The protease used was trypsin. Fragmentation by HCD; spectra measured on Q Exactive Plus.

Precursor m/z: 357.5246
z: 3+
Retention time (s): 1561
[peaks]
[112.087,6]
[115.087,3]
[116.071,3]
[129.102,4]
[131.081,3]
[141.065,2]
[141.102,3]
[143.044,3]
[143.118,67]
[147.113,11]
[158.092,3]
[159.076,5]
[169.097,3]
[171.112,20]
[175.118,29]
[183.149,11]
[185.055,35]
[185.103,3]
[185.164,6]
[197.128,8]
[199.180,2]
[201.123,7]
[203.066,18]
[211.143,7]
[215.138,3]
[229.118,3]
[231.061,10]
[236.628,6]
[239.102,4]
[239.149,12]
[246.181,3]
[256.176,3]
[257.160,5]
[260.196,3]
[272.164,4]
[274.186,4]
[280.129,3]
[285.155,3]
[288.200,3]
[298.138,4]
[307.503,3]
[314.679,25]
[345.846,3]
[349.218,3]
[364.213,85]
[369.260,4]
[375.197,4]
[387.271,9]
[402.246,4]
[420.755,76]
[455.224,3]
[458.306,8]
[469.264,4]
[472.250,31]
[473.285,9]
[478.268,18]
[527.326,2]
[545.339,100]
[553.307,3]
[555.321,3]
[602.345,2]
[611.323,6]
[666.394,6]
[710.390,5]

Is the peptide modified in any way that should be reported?
No, none.

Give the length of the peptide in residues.
Length: 9 residues.

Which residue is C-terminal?
R, arginine.

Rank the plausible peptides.
DDLVRPAER
Assignment confidence: 0.99

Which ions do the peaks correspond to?
- 175.118: y1
- 375.197: y3
- 472.250: y4
- 236.628: y4++
- 314.679: y5++
- 364.213: y6++
- 420.755: y7++
- 478.268: y8++
- 231.061: b2
- 158.092: y1-NH3
- 455.224: y4-NH3
- 611.323: y5-NH3
- 710.390: y6-NH3
- 469.264: y8-H2O++
- 203.066: a2
- 141.102: internal PA-CO
- 169.097: internal PA
- 201.123: internal DL-CO
- 229.118: internal DL
- 256.176: internal VR
- 280.129: internal PAE-H2O
- 298.138: internal PAE
- 369.260: internal LVR
- 112.087: imm. R-NH3

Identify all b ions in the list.
b2.

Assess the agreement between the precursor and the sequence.
Taking 357.5245 as the calculated m/z, the error equals +0.3 ppm.